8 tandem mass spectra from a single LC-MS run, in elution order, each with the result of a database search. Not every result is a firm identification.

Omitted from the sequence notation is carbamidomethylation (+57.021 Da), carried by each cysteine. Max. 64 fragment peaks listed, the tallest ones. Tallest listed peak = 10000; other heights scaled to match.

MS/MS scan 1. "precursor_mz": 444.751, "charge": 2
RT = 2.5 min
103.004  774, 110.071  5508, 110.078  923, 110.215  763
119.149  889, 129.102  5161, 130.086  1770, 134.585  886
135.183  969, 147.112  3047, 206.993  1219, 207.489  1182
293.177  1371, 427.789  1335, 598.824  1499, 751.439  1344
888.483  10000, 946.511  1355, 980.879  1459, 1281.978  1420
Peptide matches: unknown

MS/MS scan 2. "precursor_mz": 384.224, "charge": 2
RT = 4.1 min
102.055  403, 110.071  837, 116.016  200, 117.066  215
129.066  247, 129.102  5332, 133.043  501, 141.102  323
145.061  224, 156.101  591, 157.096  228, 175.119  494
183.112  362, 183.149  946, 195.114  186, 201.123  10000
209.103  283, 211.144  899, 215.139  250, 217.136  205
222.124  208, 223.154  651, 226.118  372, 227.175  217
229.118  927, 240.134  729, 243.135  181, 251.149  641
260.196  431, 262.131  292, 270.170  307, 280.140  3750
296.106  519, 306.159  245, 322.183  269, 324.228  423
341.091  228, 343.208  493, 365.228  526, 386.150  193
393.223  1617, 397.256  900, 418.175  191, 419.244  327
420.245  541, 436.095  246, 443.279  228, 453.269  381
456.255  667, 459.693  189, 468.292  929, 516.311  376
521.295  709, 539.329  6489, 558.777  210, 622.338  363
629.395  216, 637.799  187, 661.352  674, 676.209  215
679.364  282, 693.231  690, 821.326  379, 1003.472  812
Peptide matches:
1) DIAAHIK | weak, 40%
Labelled peaks:
| m/z | ion |
|---|---|
| 110.071 | imm(H) |
| 129.102 | y1-H2O |
| 201.123 | a2 |
| 229.118 | b2 |
| 260.196 | y2 |
| 270.170 | y5²⁺ |
| 280.140 | int(AAH) |
| 393.223 | int(IAAH) |
| 397.256 | y3 |
| 468.292 | y4 |
| 539.329 | y5 |

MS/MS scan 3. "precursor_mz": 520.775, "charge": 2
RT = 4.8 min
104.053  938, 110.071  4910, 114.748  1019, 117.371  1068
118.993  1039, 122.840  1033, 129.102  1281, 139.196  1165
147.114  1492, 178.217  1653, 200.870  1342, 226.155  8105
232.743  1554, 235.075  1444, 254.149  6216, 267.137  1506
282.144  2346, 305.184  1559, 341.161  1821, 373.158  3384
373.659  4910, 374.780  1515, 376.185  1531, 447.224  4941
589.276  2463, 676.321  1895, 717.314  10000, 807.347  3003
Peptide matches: none found

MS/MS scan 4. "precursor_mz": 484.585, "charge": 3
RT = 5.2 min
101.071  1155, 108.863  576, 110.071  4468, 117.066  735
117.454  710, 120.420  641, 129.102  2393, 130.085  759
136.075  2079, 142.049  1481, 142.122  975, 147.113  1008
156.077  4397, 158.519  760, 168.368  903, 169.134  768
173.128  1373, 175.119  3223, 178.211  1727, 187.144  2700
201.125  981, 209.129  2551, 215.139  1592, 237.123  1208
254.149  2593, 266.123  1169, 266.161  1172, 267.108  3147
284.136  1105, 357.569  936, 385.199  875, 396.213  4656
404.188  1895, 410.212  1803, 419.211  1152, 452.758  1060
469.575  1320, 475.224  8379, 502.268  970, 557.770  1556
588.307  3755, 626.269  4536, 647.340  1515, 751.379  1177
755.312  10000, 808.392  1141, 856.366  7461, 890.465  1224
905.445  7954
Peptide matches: not identified

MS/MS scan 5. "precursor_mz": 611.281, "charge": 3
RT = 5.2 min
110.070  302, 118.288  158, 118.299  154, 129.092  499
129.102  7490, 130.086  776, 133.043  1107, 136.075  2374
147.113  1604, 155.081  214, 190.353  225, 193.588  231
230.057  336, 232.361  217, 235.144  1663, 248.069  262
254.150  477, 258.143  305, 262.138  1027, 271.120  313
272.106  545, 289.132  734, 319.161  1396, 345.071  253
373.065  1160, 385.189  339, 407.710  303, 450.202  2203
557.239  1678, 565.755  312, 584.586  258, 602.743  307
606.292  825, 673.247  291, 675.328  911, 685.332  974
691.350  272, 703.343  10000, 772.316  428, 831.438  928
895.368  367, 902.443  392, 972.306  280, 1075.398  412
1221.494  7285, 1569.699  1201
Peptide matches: no peptide assigned

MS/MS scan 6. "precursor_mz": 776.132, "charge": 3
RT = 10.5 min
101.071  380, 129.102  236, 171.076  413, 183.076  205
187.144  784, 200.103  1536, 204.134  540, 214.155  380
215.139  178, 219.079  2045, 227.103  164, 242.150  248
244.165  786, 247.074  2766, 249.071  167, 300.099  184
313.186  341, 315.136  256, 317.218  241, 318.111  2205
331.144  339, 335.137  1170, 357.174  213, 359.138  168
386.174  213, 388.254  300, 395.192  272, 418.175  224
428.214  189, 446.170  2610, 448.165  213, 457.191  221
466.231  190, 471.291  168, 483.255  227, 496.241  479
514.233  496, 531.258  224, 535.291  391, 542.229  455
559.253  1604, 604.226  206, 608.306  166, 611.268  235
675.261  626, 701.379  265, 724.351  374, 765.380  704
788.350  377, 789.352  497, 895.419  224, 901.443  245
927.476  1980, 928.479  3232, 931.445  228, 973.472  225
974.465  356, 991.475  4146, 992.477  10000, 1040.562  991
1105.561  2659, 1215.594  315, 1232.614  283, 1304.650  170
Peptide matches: unassigned

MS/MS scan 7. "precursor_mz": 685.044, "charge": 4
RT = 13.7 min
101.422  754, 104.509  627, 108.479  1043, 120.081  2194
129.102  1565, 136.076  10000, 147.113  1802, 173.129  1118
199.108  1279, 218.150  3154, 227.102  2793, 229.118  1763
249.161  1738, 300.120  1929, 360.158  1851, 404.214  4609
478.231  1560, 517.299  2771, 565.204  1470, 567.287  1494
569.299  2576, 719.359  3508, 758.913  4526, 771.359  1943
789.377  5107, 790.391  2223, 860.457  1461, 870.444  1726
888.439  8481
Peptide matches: unidentified

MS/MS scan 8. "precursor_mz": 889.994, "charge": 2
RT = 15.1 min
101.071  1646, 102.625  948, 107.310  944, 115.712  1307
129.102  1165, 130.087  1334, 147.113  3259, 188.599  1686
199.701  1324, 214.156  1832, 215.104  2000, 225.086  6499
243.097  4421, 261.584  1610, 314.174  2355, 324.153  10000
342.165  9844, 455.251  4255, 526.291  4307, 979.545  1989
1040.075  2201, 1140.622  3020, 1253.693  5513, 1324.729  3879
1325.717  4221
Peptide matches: unassigned

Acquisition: Enzyme: trypsin. The data come from Orbitrap Fusion Lumos.